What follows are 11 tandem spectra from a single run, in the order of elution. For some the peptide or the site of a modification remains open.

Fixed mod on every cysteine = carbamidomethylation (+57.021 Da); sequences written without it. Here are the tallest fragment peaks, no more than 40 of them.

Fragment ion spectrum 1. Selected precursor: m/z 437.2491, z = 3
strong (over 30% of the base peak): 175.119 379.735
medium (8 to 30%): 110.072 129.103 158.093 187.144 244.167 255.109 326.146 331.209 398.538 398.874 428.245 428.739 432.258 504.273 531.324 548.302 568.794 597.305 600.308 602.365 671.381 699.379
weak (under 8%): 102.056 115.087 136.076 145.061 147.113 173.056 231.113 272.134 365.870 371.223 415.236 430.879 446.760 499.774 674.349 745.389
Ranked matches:
- TLPAAGHPRPHR, 55%
Explained peaks: 175.119 is y1 | 428.739 is y7(2+) | 548.302 is y10(2+) | 365.870 is y10(3+) | 745.389 is b8 | 499.774 is b10(2+) | 158.093 is y1-NH3 | 187.144 is a2 | 110.072 is immonium H

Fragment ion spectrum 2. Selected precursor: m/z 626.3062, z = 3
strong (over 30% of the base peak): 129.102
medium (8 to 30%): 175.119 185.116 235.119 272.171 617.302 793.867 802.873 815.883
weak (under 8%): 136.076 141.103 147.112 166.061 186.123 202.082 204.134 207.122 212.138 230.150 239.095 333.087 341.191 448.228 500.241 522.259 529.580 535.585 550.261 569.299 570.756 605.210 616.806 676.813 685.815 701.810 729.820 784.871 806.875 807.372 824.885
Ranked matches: not identified

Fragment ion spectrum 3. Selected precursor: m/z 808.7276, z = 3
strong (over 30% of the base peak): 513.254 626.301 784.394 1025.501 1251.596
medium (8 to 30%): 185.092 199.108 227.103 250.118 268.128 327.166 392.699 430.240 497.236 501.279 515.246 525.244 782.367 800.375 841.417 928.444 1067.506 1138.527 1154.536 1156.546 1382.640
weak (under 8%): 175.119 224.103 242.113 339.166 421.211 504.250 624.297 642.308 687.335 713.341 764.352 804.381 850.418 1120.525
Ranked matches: no reliable match

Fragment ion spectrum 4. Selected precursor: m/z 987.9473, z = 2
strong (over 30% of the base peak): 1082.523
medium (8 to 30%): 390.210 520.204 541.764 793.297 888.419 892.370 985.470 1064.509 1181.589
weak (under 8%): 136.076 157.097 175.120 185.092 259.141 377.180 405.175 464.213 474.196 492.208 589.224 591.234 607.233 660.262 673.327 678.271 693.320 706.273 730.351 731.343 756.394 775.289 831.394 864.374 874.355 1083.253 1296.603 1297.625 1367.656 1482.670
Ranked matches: not identified
Several fragments fit a peptide of similar m/z: SPSGYDADVPPGTGPADTGGR, charge 2, m/z 987.45; its peaks: 175.120 is y1 | 185.092 is b2 | 390.210 is y4 | 492.208 is b5 | 607.233 is b6 | 673.327 is y7 | 678.271 is b7 | 730.351 is y8 | 793.297 is b8 | 831.394 is y9 | 888.419 is y10 | 892.370 is b9 | 985.470 is y11 | 1082.523 is y12 | 1181.589 is y13 | 1367.656 is y15

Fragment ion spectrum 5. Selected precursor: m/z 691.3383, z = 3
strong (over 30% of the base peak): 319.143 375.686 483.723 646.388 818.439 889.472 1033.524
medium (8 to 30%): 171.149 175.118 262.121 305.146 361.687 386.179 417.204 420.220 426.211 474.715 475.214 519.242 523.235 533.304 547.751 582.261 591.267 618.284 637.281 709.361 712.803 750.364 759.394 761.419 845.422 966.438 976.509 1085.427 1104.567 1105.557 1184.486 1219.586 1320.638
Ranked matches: none found

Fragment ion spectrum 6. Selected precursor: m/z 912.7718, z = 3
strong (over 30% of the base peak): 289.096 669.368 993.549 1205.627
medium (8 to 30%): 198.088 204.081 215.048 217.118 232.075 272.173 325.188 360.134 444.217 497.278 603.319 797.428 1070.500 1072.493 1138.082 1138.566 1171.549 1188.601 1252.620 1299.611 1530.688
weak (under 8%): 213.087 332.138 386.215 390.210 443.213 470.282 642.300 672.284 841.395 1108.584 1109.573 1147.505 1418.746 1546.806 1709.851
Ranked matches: unassigned
Several fragments fit a peptide of similar m/z: ACGATGTAAGAHYQNVPDPVQPSVNPR, charge 3, m/z 912.44; its peaks: 232.075 is b2 | 272.173 is y2 | 289.096 is b3 | 360.134 is b4 | 386.215 is y3 | 669.368 is y6 | 797.428 is y7 | 993.549 is y9 | 1205.627 is y11 | 1418.746 is y13 | 1546.806 is y14 | 1709.851 is y15

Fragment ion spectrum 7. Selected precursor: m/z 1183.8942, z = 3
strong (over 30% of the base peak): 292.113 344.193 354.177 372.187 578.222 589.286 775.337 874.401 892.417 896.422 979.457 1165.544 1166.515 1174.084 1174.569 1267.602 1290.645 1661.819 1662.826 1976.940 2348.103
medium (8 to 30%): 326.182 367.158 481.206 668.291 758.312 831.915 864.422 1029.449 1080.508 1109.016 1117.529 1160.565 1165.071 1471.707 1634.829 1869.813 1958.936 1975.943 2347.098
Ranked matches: no confident match

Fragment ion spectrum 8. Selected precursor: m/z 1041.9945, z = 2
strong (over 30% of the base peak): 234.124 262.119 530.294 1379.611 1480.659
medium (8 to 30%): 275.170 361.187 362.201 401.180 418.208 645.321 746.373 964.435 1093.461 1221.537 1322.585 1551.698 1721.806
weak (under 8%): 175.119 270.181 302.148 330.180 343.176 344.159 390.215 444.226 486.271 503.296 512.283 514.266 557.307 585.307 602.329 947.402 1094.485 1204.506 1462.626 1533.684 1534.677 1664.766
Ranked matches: none found

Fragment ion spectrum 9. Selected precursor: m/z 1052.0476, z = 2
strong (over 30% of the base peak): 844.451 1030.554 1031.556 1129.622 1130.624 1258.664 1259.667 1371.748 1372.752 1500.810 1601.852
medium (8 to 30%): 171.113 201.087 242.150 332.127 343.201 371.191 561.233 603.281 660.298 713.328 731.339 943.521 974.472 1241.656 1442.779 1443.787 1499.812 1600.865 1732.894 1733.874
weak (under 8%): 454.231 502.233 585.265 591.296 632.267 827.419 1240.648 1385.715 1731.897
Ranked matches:
- AVAEMTGAIEVSVPRPVSSTT isolated at M+1, 90%
Elemental formula: C89H152N24O32S | Theoretical neutral mass: 2101.0725 Da
Explained peaks: 591.296 is y6 | 844.451 is y8 | 943.521 is y9 | 1030.554 is y10 | 1129.622 is y11 | 1258.664 is y12 | 1371.748 is y13 | 1442.779 is y14 | 1499.812 is y15 | 1600.865 is y16 | 1731.897 is y17 | 171.113 is b2 | 242.150 is b3 | 371.191 is b4 | 502.233 is b5 | 603.281 is b6 | 660.298 is b7 | 731.339 is b8 | 827.419 is y8-NH3 | 585.265 is b6-H2O | 713.328 is b8-H2O | 201.087 is internal-AE | 332.127 is internal-AEM | 1031.556 is y10 M+1 | 1130.624 is y11 M+1 | 1259.667 is y12 M+1 | 1372.752 is y13 M+1 | 1443.787 is y14 M+1 | 1500.810 is y15 M+1 | 1732.894 is y17 M+1

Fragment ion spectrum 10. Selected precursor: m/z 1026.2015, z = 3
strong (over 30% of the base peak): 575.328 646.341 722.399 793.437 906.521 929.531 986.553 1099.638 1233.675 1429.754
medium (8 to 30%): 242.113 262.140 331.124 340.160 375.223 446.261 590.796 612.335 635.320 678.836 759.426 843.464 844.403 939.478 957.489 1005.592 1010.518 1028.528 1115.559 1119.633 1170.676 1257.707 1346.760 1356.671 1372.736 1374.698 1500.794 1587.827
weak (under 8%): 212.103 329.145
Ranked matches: unassigned
Several fragments fit a peptide of similar m/z: EVETKEQIASTASISAGDSAIGGLIAEALDK, charge 3, m/z 1025.53; its peaks: 262.140 is y2 | 375.223 is y3 | 446.261 is y4 | 646.341 is y6 | 759.426 is y7 | 844.403 is b7 | 929.531 is y9 | 957.489 is b8 | 986.553 is y10 | 1028.528 is b9 | 1099.638 is y11 | 1115.559 is b10 | 1170.676 is y12 | 1257.707 is y13 | 1372.736 is y14 | 1429.754 is y15 | 1500.794 is y16 | 1587.827 is y17

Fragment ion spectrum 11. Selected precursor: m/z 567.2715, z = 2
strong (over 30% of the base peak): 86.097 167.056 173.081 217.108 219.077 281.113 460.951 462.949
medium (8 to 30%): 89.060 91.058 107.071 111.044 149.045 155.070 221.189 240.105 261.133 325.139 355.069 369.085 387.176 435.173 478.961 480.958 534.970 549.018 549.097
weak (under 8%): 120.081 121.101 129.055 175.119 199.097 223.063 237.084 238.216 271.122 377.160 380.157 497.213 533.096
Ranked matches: none found

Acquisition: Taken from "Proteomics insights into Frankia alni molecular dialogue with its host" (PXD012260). Organism of origin: Frankia alni ACN14a. Sample conditions: strain: ACN14a. Cleaved with trypsin. Instrument | Q Exactive.